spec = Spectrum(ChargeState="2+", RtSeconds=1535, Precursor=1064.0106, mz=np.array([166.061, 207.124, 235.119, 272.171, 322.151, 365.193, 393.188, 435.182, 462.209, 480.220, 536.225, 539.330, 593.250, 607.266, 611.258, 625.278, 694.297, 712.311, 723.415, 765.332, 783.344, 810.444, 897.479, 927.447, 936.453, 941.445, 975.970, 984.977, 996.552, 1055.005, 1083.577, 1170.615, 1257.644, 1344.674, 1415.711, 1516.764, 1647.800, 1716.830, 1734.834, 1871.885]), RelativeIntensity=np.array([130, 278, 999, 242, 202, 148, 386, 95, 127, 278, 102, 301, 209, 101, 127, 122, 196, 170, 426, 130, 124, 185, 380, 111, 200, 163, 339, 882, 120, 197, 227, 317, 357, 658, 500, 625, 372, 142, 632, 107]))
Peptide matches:
  SAPHSMTASSSSVSSPSPGLPR (0.99)
Modifications: none | Calculated mass: 2126.0062 Da | Mass error: +0.2 ppm | Share of listed intensity explained: 95% | Bond coverage: 16 of 21 | Neutral mass: 2126.007 Da | Residues whose order the peaks leave open: S1-A2, P16-S17, P18-L20, P21-R22
Explained peaks: {"int(PH-CO)": 207.124, "int(PH)": 235.119, "y2": 272.171, "int(PHS)": 322.151, "a4": 365.193, "b4": 393.188, "b5-H2O": 462.209, "b5": 480.220, "y5": 539.330, "b6-H2O": 593.250, "b6": 611.258, "int(PHSMTA)": 625.278, "b7-H2O": 694.297, "b7": 712.311, "y7": 723.415, "b8-H2O": 765.332, "b8": 783.344, "y8": 810.444, "y9": 897.479, "y19-H2O(2+)": 927.447, "y19(2+)": 936.453, "y20-H2O(2+)": 975.970, "y20(2+)": 984.977, "y10": 996.552, "precursor-H2O(2+)": 1055.005, "y11": 1083.577, "y12": 1170.615, "y13": 1257.644, "y14": 1344.674, "y15": 1415.711, "y16": 1516.764, "y17": 1647.800, "y18-H2O": 1716.830, "y18": 1734.834, "y19": 1871.885}

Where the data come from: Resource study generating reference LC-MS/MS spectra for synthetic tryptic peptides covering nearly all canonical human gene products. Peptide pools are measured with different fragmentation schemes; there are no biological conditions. Recorded for this sample: run type: standard. For these spectra the fragmentation method was HCD. Origin: chemical peptide synthesis.